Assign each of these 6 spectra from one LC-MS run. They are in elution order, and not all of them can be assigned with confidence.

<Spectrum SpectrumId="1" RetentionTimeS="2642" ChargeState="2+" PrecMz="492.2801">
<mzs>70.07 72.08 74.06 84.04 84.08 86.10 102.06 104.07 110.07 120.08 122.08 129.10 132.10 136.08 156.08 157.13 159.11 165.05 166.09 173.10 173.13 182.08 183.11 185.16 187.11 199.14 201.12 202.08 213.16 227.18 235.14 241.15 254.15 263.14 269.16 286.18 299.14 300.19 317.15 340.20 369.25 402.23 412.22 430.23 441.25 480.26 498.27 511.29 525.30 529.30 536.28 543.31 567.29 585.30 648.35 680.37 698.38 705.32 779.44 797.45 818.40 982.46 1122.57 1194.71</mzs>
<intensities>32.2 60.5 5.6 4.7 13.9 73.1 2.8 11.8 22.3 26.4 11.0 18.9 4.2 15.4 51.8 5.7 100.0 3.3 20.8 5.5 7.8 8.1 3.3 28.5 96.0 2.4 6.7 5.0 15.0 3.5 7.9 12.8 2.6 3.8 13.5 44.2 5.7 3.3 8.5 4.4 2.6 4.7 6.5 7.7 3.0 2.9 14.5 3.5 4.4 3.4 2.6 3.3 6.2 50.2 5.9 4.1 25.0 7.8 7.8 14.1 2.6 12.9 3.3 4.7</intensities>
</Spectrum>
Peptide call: SVVLSGTAIH (0.99)
Calculated mass: 982.5447 Da; Mass error: +0.9 ppm; Protein's organism: Homo sapiens
Ion assignments: {"72.08": "immonium V", "74.06": "immonium T", "86.10": "immonium L/I", "110.07": "immonium H", "156.08": "y1", "159.11": "a2", "173.13": "internal LS-CO", "183.11": "internal LS-H2O", "185.16": "internal VL-CO", "187.11": "b2", "199.14": "internal VV", "201.12": "internal LS", "213.16": "internal VL", "269.16": "y2", "286.18": "b3", "300.19": "internal VLS", "317.15": "internal SGTA", "340.20": "y3", "441.25": "y4", "480.26": "y5-H2O", "498.27": "y5", "525.30": "b6-H2O", "543.31": "b6", "567.29": "y6-H2O", "585.30": "y6", "680.37": "y7-H2O", "698.38": "y7", "779.44": "y8-H2O", "797.45": "y8"}

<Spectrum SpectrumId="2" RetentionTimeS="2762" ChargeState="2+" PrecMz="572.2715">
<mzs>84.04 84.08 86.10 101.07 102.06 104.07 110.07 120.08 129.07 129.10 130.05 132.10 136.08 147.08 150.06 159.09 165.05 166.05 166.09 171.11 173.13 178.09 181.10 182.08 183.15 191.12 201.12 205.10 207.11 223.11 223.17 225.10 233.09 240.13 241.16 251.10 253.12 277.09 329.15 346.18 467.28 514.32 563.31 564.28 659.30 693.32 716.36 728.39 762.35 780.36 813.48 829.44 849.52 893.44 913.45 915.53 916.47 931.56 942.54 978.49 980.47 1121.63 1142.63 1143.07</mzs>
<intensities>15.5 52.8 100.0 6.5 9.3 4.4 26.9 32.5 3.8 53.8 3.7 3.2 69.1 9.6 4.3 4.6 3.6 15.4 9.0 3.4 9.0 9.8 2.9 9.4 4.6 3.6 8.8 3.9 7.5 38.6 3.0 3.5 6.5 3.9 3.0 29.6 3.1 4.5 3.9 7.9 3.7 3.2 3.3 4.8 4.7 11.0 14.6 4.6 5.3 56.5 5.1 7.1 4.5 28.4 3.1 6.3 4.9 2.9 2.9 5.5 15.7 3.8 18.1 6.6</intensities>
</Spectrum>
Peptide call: YSISERLEM(ox) (0.99)
Calculated mass: 1142.5278 Da; Mass error: +0.6 ppm; Protein's organism: Homo sapiens
Ion assignments: {"84.04": "immonium E-H2O", "86.10": "immonium L/I", "102.06": "immonium E", "136.08": "immonium Y", "166.05": "y1", "173.13": "internal SI-CO", "201.12": "internal SI", "223.11": "a2", "233.09": "b2-H2O", "251.10": "b2", "277.09": "y2-H2O", "346.18": "b3-H2O", "564.28": "y4", "693.32": "y5", "716.36": "y6-CH4SO", "762.35": "y6-H2O", "780.36": "y6", "829.44": "y7-CH4SO", "893.44": "y7", "916.47": "y8-CH4SO", "978.49": "b8", "980.47": "y8"}

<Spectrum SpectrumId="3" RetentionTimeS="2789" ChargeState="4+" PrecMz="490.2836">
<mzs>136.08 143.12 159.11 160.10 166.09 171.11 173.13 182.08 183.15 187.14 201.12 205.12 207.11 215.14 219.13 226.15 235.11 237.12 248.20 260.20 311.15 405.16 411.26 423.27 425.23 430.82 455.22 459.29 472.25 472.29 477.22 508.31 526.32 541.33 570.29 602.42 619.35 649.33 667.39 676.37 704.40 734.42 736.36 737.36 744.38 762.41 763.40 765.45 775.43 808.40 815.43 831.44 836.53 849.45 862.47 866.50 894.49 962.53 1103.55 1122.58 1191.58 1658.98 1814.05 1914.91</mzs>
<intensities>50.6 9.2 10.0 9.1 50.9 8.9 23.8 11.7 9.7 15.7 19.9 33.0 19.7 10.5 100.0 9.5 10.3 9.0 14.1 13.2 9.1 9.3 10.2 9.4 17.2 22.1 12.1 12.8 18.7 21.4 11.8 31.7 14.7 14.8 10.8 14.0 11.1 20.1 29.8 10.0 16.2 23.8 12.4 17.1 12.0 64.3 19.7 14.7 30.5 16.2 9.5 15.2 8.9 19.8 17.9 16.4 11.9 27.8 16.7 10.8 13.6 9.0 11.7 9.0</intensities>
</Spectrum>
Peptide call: NDKHITTLQASFLTKKL (0.90)
Calculated mass: 1957.0997 Da; Mass error: +2.9 ppm; Protein's organism: Homo sapiens
Ion assignments: {"237.12": "b6 3+", "260.20": "y2", "477.22": "b4-H2O", "602.42": "y5", "667.39": "y12-NH3 2+", "836.53": "y7"}

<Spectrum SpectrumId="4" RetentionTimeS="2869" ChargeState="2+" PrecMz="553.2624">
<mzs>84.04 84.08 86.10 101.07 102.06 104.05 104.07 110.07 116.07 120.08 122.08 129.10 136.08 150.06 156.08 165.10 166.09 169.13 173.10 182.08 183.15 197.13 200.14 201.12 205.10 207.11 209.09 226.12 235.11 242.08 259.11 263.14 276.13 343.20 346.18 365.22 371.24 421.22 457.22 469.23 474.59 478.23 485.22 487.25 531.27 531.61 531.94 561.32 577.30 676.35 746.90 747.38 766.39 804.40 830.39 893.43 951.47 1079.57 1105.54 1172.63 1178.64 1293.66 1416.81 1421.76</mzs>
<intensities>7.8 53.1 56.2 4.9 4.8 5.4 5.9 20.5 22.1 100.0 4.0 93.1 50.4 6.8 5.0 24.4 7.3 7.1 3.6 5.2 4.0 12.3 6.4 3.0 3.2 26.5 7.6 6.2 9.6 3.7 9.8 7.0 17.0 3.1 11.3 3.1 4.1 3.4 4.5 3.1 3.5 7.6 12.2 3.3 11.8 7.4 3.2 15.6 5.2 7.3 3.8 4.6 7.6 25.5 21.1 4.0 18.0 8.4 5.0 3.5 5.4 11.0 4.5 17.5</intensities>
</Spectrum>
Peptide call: FQSM(ox)LHPVM (0.80)
Ion assignments: {"84.04": "immonium Q-NH3", "86.10": "immonium L/I", "101.07": "immonium Q", "104.05": "immonium M", "110.07": "immonium H", "120.08": "immonium F", "150.06": "y1", "259.11": "b2-NH3", "276.13": "b2", "346.18": "y3", "485.22": "internal SM(ox)LH", "766.39": "y7-CH4SO", "830.39": "y7"}
Another precursor seems to contribute: YAKDVKFGADARALM/3 at m/z 552.63, with b2 235.11, b4 478.23, y5 561.32, b5 577.30, y6 676.35, y7 747.38, y8 804.40, y9 951.47, y10 1079.57, y11 1178.64, y12 1293.66, y13 1421.76

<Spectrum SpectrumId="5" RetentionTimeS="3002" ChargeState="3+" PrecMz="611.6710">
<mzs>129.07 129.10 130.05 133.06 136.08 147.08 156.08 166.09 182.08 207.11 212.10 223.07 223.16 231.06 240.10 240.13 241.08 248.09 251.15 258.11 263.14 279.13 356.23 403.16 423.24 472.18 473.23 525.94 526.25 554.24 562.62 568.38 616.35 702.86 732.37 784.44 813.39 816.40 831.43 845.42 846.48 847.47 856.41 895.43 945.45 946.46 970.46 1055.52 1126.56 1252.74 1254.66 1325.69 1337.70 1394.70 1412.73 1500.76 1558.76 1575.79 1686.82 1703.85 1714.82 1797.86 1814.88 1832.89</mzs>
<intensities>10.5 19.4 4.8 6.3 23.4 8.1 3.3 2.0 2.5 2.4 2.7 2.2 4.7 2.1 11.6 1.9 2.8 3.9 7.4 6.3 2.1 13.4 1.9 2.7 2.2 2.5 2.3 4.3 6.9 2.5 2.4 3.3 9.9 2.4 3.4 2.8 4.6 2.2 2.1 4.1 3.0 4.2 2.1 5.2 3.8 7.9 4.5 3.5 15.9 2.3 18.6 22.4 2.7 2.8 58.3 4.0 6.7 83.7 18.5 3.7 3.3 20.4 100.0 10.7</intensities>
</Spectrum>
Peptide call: NKILVKQSPMLVAYDN (0.90)
Calculated mass: 1831.9866 Da; Mass error: +2.5 ppm; Protein's organism: Homo sapiens
Ion assignments: {"133.06": "y1", "136.08": "immonium Y", "231.06": "y2-NH3", "248.09": "y2", "356.23": "b3", "568.38": "b5", "1252.74": "b11"}

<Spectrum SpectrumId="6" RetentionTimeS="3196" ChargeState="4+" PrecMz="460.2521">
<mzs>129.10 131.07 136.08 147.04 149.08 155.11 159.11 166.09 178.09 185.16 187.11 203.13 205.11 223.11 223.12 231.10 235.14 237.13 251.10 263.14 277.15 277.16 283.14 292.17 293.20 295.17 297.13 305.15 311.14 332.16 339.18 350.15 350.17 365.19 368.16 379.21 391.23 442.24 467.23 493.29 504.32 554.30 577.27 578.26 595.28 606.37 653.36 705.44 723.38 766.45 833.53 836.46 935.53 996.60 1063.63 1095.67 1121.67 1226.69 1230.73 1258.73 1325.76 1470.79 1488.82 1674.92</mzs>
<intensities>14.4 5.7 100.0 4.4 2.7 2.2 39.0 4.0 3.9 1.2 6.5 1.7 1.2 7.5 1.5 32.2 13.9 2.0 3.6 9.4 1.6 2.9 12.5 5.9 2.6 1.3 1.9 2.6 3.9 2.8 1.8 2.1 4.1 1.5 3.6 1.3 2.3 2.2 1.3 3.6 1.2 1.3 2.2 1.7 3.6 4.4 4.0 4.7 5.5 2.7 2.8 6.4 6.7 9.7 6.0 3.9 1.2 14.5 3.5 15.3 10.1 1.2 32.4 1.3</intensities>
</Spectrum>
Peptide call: YSVYVYKVLKQVHPD (0.99)
Calculated mass: 1836.9774 Da; Mass error: +1.0 ppm
Ion assignments: {"136.08": "immonium Y", "159.11": "internal SV-CO", "187.11": "internal SV", "223.11": "a2", "231.10": "y2", "235.14": "internal VY-CO", "237.13": "internal VH", "251.10": "b2", "263.14": "internal VY", "292.17": "internal YK", "332.16": "b3-H2O", "350.15": "y3-H2O", "350.17": "b3", "365.19": "internal QVH", "368.16": "y3", "391.23": "internal VYK", "467.23": "y4", "493.29": "internal KQVH", "504.32": "internal YKVL", "554.30": "internal YVYK", "577.27": "y5-H2O", "578.26": "y5-NH3", "595.28": "y5", "723.38": "y6", "836.46": "y7", "935.53": "y8", "1063.63": "y9", "1226.69": "y10", "1325.76": "y11", "1488.82": "y12", "1674.92": "y14"}

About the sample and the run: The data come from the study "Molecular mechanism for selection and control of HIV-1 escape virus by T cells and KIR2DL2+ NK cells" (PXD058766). Organisms in this study: Homo sapiens and Human immunodeficiency virus 1. Conditions of this sample: strain: CD4.221-C*12:02; material: B lymphoblastoid cells; treatment: HIV-1 NL4-3 PolV472A infection; genotype: virus Pol V472A mutant; time: 3 days post infection; extract: HLA class I peptides (W6/32 immunoprecipitation); fraction: odd fraction pool. The analysis was done without digesting the sample with a protease. Data acquired on Q Exactive HF.